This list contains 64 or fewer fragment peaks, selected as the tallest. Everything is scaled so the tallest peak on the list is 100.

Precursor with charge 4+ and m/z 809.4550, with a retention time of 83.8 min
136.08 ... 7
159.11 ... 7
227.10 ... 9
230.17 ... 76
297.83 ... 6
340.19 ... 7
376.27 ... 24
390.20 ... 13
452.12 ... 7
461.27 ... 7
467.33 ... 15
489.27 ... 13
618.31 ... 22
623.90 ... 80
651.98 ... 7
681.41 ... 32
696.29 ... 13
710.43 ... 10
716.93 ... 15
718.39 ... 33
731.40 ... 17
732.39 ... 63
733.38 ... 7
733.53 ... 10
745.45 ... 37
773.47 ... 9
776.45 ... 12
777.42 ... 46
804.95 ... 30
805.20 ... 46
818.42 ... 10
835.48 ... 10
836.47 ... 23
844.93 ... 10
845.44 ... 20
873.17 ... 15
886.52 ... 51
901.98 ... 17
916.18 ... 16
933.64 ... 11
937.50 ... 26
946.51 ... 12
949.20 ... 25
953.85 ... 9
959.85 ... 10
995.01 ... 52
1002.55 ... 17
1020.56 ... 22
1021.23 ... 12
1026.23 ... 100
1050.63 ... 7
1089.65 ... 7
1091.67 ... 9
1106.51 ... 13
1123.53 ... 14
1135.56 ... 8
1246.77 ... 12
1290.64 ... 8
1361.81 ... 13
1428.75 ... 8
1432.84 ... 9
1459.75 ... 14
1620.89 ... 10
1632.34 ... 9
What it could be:
- (+229.16)-C(+57.02)VEISC(+57.02)QK(+229.16)PEIAN(+0.98)GNAASLK(+229.16)K(+229.16), probability 0.99
PTMs: a TMT 6/10/11-plex tag on the N-terminus, carbamidomethylation on C1, carbamidomethylation on C6, a TMT 6/10/11-plex tag on K8, deamidation on N13, a TMT 6/10/11-plex tag on K20 and a TMT 6/10/11-plex tag on K21 | Theoretical neutral mass: 3233.7923 Da | Precursor error: -0.4 ppm | Share of listed intensity explained: 61% | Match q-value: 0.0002 | Protein: Sushi domain-containing protein (CFH, A0ABI7ZF47) | Location: 205-225 | Protein's organism: Felis catus | Observed mass: 3233.791 Da | Stretches of unproven order: C6-Q7, P9-E10, G14-A17, S18-L19
Annotation: int. PE (227.10); tag ion (230.17); int. PEI (340.19); y1 (376.27); b1 (390.20); a2 (461.27); y4^2 (467.33); b2 (489.27); b3 (618.31); y8^2 (623.90); y9^2 (681.41); y14^3 (710.43); y10^2 (716.93); b4 (731.40); b8^2 (732.39); int. SC(+57.02)QK(+229.16) (733.38); y2 (733.53); y11^2 (773.47); p-H2O^4 (804.95); p-NH3^4 (805.20); b5 (818.42); y17^3 (835.48); b10^2 (845.44); y18^3 (873.17); y13^2 (886.52); b11^2 (901.98); y19^3 (916.18); b12^2 (937.50); y20^3 (949.20); b20^3 (953.85); b13^2 (995.01); b7 (1106.51); y9 (1361.81); y10 (1432.84)

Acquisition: Species of origin: Felis catus. Digestion: trypsin. The mass spectrometer was Orbitrap Fusion Lumos.